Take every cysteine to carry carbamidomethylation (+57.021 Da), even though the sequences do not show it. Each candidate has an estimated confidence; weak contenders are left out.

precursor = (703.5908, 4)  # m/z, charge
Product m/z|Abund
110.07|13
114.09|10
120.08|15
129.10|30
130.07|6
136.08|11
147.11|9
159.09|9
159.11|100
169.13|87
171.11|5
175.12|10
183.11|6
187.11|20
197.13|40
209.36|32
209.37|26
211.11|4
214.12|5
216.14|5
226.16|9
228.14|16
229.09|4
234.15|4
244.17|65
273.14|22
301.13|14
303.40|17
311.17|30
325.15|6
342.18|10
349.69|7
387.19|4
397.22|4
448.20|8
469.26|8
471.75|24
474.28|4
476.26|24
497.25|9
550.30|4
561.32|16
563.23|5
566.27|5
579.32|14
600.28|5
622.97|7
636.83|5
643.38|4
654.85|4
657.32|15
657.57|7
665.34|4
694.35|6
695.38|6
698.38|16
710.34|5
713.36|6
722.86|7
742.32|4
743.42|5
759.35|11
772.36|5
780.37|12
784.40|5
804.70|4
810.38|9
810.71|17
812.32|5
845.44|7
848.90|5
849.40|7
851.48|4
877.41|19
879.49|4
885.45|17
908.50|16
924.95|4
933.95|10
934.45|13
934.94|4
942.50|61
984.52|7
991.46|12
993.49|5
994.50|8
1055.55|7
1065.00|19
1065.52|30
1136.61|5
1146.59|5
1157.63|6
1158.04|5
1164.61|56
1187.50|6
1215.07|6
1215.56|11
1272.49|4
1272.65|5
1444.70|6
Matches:
1. SVPVNWFDIGHDGDDSKPFHSLWR, secure, 99%
Modified residues: none
Formula: C129H179N35O37
Monoisotopic mass: 2810.3201 Da
Precursor error: +5.0 ppm
Share of listed intensity explained: 44%
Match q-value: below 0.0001
Measured neutral mass: 2810.334 Da
Residues the ladder does not order: S1-V2, P3-V4, G13-D14, S16-K17, L22-W23
Interpreted peaks:
m/z 175.12: y1 +R
m/z 474.28: y3 +LW
m/z 561.32: y4 +S
m/z 698.38: y5 +H
m/z 349.69: y5++
m/z 845.44: y6 +F
m/z 942.50: y7 +P
m/z 471.75: y7++
m/z 1157.63: y9 +SK
m/z 579.32: y9++
m/z 1272.65: y10 +D
m/z 636.83: y10++
m/z 1444.70: y12 +GD
m/z 722.86: y12++
m/z 780.37: y13++ +D
m/z 848.90: y14++ +H
m/z 566.27: y14+++
m/z 877.41: y15++ +G
m/z 933.95: y16++ +I
m/z 622.97: y16+++
m/z 991.46: y17++ +D
m/z 1065.00: y18++ +F
m/z 710.34: y18+++
m/z 1158.04: y19++ +W
m/z 772.36: y19+++
m/z 1215.07: y20++ +N
m/z 810.38: y20+++
m/z 187.11: b2 +SV
m/z 924.95: y16-H2O++
m/z 665.34: b6-H2O
m/z 159.11: a2
m/z 311.17: int(PVN)
m/z 448.20: int(NWF)
m/z 497.25: int(PVNW)
m/z 563.23: int(NWFD)
m/z 759.35: int(PVNWFD)
m/z 110.07: Imm-H
m/z 120.08: Imm-F
m/z 159.09: Imm-W
m/z 810.71: y20+++ 13C
m/z 849.40: y14++ 13C
m/z 934.45: y16++ 13C
m/z 1215.56: y20++ 13C

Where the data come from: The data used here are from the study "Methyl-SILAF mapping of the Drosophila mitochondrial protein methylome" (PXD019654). Species: Drosophila melanogaster. Proteolysis was carried out with trypsin. Fragmentation type: HCD.